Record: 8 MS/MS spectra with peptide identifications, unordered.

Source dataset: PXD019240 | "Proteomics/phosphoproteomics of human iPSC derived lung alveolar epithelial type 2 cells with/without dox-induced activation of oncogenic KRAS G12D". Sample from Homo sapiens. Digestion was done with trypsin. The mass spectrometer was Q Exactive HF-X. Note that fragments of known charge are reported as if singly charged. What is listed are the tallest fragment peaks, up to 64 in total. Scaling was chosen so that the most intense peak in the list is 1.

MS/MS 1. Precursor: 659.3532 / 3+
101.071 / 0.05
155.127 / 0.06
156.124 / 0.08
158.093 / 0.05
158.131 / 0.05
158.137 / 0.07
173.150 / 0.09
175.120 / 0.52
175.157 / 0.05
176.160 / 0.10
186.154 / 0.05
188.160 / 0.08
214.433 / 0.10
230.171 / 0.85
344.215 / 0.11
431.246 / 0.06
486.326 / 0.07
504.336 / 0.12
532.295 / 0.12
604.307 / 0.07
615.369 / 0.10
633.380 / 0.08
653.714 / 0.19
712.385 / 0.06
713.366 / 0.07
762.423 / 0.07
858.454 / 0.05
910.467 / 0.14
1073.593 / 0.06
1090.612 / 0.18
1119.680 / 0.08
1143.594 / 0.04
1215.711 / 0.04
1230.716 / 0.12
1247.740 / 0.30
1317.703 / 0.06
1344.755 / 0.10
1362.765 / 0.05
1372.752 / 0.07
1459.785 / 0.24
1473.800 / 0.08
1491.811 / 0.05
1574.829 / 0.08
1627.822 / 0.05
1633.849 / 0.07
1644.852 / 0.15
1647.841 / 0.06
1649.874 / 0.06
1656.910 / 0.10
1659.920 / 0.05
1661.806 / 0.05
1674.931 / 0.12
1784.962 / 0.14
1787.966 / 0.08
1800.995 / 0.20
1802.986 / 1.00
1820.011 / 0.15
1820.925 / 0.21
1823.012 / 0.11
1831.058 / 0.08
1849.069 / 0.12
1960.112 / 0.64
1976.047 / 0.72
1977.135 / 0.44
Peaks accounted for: 101.07 is Q immonium, 158.09 is y1-NH3, 175.12 is y1, 230.17 is cleaved tag, 344.22 is b1, 431.25 is b2, 532.30 is b3, 604.31 is y5, 1090.61 is y7, 1344.76 is a8, 1372.75 is b8, 1459.79 is b9, 1976.05 is precursor
Ranked matches:
#1 [TMT6plex]-NSTQPEK[TMT6plex]ESNLDR (99%)
Theoretical neutral mass: 1975.0376 Da
Matched intensity: 33%
From protein: E3 ubiquitin-protein ligase RBBP6 (RBBP6, Q7Z6E9)
Organism: Homo sapiens
Order not fixed by the main ion series: Q4-E6, K7-E8, N10-D12

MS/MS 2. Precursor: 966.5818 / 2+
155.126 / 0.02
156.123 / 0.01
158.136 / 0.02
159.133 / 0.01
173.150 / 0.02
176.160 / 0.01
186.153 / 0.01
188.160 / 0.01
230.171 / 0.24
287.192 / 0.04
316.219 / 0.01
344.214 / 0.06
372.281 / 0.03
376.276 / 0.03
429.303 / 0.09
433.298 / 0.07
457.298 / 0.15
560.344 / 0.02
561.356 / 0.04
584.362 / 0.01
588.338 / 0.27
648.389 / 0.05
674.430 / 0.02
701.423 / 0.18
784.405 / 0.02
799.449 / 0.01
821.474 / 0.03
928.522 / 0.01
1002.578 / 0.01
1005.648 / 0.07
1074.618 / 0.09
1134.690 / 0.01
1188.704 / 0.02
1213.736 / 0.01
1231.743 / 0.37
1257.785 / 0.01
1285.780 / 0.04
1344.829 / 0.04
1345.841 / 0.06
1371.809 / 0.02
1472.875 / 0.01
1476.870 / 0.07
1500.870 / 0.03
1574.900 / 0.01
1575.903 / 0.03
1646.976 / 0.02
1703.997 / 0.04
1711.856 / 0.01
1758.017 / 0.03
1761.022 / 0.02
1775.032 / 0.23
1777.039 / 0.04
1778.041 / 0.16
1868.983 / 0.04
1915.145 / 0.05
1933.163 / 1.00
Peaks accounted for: 230.17 is cleaved tag, 287.19 is b1, 316.22 is a2, 344.21 is b2, 376.28 is y1, 429.30 is a3, 433.30 is y2, 457.30 is b3, 560.34 is a4, 561.36 is y3, 584.36 is int(PEK[TMT6plex]), 588.34 is b4, 648.39 is y4, 701.42 is b5, 799.45 is int(PEK[TMT6plex]SQ), 1005.65 is y5, 1134.69 is y6, 1213.74 is y7-H2O, 1231.74 is y7, 1344.83 is y8, 1345.84 is y8 iso1, 1371.81 is b9
Ranked matches:
#1 [TMT6plex]-GGIMLPEK[TMT6plex]SQGK[TMT6plex] (99%)
Theoretical neutral mass: 1931.1483 Da
Matched intensity: 46%
From protein: 10 kDa heat shock protein, mitochondrial (HSPE1, P61604)
Organism: Homo sapiens
Order not fixed by the main ion series: none

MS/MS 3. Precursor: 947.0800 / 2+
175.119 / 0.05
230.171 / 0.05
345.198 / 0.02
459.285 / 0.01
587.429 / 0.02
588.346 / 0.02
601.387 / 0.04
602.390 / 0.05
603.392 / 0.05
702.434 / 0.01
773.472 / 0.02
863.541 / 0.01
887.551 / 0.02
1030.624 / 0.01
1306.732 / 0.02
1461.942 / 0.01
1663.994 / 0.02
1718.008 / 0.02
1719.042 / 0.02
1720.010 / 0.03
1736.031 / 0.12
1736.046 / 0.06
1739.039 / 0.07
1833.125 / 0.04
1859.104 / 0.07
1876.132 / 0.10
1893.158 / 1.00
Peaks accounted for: 175.12 is y1, 230.17 is cleaved tag, 587.43 is b1, 863.54 is b3, 1030.62 is y6, 1306.73 is y8, 1461.94 is b6, 1719.04 is b8, 1893.16 is precursor
Ranked matches:
#1 [TMT6plex]-K[TMT6plex]FEQLK[TMT6plex]QER (90%)
Theoretical neutral mass: 1892.1452 Da
Matched intensity: 61%
From protein: Polyadenylate-binding protein 4 (PABPC4, Q13310)
Organism: Homo sapiens
Order not fixed by the main ion series: F2-E3, Q4-K6, Q7-E8

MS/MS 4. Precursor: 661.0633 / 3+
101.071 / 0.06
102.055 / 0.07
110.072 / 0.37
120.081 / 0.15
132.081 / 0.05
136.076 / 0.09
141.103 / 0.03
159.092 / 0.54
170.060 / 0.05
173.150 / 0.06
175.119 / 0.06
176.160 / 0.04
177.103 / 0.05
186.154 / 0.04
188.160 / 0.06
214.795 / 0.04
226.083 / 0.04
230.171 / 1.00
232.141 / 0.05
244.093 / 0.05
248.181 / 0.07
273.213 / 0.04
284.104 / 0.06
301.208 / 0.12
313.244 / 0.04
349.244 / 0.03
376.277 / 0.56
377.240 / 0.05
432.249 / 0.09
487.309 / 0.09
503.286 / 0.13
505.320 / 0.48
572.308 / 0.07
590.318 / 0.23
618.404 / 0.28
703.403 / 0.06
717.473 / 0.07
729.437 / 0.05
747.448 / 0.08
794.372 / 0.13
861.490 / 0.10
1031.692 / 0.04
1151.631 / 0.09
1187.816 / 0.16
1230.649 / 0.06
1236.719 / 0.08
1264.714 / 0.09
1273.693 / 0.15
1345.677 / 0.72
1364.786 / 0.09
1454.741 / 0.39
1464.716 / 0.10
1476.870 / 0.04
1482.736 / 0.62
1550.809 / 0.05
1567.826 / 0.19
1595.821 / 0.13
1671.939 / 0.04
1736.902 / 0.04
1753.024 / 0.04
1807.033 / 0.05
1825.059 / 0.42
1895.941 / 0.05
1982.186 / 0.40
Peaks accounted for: 102.06 is E immonium, 120.08 is F immonium, 230.17 is cleaved tag, 349.24 is a1, 376.28 is y1, 377.24 is b1, 487.31 is y2-H2O, 505.32 is y2, 618.40 is y3, 717.47 is y4, 794.37 is b5, 1151.63 is b6, 1187.82 is y6, 1236.72 is a7, 1264.71 is b7, 1476.87 is b9
Ranked matches:
#1 [TMT6plex]-FGMNDK[TMT6plex]IVIEK[TMT6plex] (99%)
Theoretical neutral mass: 1980.1687 Da
Matched intensity: 35%
From protein: AP-2 complex subunit mu (AP2M1, Q96CW1)
Organism: Homo sapiens
Order not fixed by the main ion series: G2-D5

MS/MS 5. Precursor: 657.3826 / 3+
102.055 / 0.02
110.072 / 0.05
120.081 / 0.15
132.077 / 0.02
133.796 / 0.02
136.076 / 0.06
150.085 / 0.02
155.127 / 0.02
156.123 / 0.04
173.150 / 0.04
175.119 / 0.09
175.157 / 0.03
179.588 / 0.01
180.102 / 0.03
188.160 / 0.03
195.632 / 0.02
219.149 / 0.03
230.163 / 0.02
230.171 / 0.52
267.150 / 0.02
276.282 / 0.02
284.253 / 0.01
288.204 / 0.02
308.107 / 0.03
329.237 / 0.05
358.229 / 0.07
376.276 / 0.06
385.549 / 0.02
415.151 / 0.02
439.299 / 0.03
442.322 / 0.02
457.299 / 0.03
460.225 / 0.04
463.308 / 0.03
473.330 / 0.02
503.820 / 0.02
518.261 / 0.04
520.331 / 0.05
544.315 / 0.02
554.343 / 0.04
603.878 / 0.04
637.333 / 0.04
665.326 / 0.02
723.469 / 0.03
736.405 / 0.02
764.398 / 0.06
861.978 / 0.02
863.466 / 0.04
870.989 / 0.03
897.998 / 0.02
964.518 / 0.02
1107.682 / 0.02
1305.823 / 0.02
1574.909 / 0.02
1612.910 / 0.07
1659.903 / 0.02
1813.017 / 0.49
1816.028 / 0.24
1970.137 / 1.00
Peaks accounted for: 102.06 is E immonium, 120.08 is F immonium, 230.17 is cleaved tag, 358.23 is b1, 376.28 is y1, 439.30 is y4^2, 463.31 is y2, 503.82 is y5^2, 518.26 is b2, 520.33 is y3, 554.34 is y6^2, 603.88 is y7^2, 637.33 is a3, 665.33 is b3, 736.41 is a4, 764.40 is b4, 863.47 is b5, 964.52 is b6, 1107.68 is y6, 1305.82 is y8, 1612.91 is y10, 1970.14 is precursor
Ranked matches:
#1 [TMT6plex]-QC[Carbamidomethyl]FVVTEK[TMT6plex]GSK[TMT6plex] (99%)
Theoretical neutral mass: 1969.1275 Da
Matched intensity: 58%
From protein: RNA-binding protein 28 (RBM28, Q9NW13)
Organism: Homo sapiens
Order not fixed by the main ion series: none

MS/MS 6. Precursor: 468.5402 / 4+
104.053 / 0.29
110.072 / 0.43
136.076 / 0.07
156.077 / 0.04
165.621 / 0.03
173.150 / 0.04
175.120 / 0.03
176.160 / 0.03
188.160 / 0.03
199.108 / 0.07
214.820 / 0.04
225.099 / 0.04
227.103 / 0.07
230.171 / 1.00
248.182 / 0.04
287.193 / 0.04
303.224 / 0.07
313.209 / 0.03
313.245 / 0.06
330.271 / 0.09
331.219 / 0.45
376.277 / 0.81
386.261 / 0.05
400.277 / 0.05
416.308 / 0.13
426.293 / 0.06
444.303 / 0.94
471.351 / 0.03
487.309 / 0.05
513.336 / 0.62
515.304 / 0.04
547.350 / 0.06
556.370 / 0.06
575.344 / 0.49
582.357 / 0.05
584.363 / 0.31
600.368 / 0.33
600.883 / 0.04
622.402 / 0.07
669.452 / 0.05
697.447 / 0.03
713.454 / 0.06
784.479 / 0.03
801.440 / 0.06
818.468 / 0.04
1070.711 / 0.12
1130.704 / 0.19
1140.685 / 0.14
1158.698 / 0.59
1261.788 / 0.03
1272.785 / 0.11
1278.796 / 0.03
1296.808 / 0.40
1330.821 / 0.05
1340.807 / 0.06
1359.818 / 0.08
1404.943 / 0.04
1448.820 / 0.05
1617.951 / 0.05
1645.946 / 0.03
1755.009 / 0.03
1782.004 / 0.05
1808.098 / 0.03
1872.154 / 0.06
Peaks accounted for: 104.05 is M immonium, 110.07 is H immonium, 199.11 is int(PE-CO), 225.10 is int(SH), 227.10 is int(PE), 230.17 is cleaved tag, 303.22 is a1, 331.22 is b1, 376.28 is y1, 416.31 is a2, 426.29 is b2-H2O, 444.30 is b2, 471.35 is int(K[TMT6plex]L), 487.31 is int(EK[TMT6plex]), 513.34 is y2, 547.35 is a3, 575.34 is b3, 582.36 is y3-H2O, 584.36 is int(PEK[TMT6plex]), 600.37 is y3, 697.45 is int(PEK[TMT6plex]L), 713.45 is y4, 784.48 is int(PEK[TMT6plex]LS), 801.44 is b5, 1070.71 is y5, 1130.70 is a6, 1140.69 is b6-H2O, 1158.70 is b6, 1278.80 is y7-H2O, 1296.81 is y7, 1340.81 is b8-H2O
Ranked matches:
#1 [TMT6plex]-TLMPEK[TMT6plex]LSHK[TMT6plex] (99%)
Theoretical neutral mass: 1870.1319 Da
Matched intensity: 84%
From protein: Small ribosomal subunit protein uS7m (MRPS7, Q9Y2R9)
Organism: Homo sapiens
Order not fixed by the main ion series: P4-E5

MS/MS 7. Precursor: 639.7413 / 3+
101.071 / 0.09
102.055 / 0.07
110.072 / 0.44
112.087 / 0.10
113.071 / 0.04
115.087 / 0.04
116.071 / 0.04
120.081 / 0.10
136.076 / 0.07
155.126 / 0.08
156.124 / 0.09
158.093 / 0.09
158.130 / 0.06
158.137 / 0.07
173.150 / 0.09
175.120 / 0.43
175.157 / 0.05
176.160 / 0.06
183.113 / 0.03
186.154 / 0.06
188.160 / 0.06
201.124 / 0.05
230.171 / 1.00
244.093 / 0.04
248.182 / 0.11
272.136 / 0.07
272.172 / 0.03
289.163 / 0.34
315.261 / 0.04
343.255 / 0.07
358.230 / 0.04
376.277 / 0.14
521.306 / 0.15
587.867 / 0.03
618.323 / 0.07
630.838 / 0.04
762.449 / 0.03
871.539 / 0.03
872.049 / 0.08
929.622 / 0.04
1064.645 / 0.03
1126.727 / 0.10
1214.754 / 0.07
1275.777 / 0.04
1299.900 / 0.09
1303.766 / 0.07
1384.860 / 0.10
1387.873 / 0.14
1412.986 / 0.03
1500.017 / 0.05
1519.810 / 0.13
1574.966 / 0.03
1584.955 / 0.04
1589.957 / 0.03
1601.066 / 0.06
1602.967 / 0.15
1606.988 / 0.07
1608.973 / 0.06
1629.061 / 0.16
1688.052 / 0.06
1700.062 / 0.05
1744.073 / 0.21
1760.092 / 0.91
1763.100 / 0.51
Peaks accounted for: 102.06 is E immonium, 112.09 is R-NH3 immonium, 158.09 is y1-NH3, 175.12 is y1, 230.17 is cleaved tag, 272.14 is y2-NH3, 289.16 is y2, 315.26 is a1, 343.26 is b1, 618.32 is y5, 872.05 is b9^2, 1299.90 is b5, 1412.99 is b6, 1500.02 is b7, 1574.97 is y9, 1601.07 is a8, 1629.06 is b8
Ranked matches:
#1 [TMT6plex]-LK[TMT6plex]K[TMT6plex]LELSENR (99%)
Theoretical neutral mass: 1916.2027 Da
Matched intensity: 36%
From protein: Acidic leucine-rich nuclear phosphoprotein 32 family member B (ANP32B, Q92688)
Organism: Homo sapiens
Order not fixed by the main ion series: K2-E5

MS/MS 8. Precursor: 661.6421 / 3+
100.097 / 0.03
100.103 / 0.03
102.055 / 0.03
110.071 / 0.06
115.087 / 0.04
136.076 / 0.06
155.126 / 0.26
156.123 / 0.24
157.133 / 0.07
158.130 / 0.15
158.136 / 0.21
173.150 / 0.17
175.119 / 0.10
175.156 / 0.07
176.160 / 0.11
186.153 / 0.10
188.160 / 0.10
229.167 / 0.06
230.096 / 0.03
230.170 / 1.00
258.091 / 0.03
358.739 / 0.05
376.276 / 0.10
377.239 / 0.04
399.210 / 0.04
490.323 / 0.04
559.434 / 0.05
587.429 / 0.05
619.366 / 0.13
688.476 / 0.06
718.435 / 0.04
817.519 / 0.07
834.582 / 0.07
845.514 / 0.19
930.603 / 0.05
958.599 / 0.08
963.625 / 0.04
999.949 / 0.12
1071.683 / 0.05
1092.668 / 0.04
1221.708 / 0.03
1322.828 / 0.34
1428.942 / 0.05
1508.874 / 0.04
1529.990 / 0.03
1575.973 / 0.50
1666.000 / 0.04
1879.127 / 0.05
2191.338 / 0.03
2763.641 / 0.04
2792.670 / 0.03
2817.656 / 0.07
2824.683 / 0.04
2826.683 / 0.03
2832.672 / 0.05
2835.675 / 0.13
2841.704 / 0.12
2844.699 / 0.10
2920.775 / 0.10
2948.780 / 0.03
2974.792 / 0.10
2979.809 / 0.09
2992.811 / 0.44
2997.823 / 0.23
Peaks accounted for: 102.06 is E immonium, 110.07 is H immonium, 136.08 is Y immonium, 175.12 is y1, 230.17 is cleaved tag, 377.24 is b1, 399.21 is y3, 490.32 is b2, 619.37 is b3, 718.44 is b4
Ranked matches:
#1 [TMT6plex]-FIEVPC[Carbamidomethyl]SEDYDSHR (90%)
Theoretical neutral mass: 1981.9043 Da
Matched intensity: 22%
From protein: 2-oxoglutarate and iron-dependent oxygenase domain-containing protein 3 (OGFOD3, Q6PK18)
Organism: Homo sapiens
Order not fixed by the main ion series: P5-D11, S12-H13